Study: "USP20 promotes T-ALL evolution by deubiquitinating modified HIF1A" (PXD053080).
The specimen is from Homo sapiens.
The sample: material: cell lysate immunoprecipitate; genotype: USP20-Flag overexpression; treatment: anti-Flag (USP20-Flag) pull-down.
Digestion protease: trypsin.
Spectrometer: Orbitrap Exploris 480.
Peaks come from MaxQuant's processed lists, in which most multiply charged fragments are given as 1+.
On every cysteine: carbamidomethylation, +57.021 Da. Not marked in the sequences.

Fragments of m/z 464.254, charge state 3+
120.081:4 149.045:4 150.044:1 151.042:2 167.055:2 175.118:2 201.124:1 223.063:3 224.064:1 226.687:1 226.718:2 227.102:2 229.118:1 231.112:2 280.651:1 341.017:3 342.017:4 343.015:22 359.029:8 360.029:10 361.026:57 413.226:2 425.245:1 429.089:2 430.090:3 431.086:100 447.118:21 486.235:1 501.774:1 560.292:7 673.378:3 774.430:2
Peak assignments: 175.12 [y1 +R]; 413.23 [y3 +TH]; 560.29 [y4 +F]; 280.65 [y4^2]; 673.38 [y5 +L]; 774.43 [y6 +T]; 501.77 [y8^2 +DL]; 486.24 [b4-H2O]; 120.08 [imm F]
Candidate: QFLDLTLFTHR (prob. 90%)
Mods: none | Molecular formula: C65H99N17O17 | Theoretical neutral mass: 1389.7405 Da | Bonds covered: 6 of 10 | Protein: Monocarboxylate transporter 1 (SLC16A1, P53985) | Protein positions: 251-261 | Organism: Homo sapiens | Cleavage: one end was not made by the enzyme